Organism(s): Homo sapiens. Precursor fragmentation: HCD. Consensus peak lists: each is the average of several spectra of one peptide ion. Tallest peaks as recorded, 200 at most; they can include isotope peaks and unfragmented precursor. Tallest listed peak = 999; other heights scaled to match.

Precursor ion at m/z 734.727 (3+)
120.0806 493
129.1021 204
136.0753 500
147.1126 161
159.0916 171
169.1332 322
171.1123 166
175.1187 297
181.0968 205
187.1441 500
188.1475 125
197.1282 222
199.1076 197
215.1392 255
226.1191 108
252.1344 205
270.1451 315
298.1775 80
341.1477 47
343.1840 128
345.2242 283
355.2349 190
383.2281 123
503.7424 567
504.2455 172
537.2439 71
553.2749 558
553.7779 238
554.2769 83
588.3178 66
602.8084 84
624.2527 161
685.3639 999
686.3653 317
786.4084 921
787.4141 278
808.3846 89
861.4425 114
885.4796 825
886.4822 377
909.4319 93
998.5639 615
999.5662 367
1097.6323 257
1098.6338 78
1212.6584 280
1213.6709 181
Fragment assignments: y6 685.3639; y7 786.4084; y8 885.4796; y9 998.5639; b11++ 553.2749; y8 M+1 886.4822; y9 M+1 999.5662; a2 169.1332; y6 M+1 686.3653; int(PTA) 270.1451; y1 175.1187; y3 345.2242; y11 1212.6584; y7 M+1 787.4141; y10 1097.6323; b11++ M+1 553.7779; b2 197.1282; int(PT-H2O) 181.0968; int(PTA-H2O) 252.1344; int(PT) 199.1076; y11 M+1 1213.6709; Imm-W 159.0916; int(VA) 171.1123; y6++ 343.1840; int(PTAI) 383.2281; int(PQ) 226.1191; b12++ 602.8084; b11++ M+2 554.2769; b3 298.1775; y10 M+1 1098.6338; int(PQD) 341.1477
Interpretation: VPTAIWAGGHDVLVTPQDVAR - very high, 99%
Chemical formula: C99H156N28O29; Theoretical neutral mass: 2201.1593 Da; Intensity explained: 71%; From protein: Lipase member N (LIPN, Q5VXI9); Location: 334-354; Order not shown by the fragments: V1-P2, A4-H10, P16-D18, V19-A20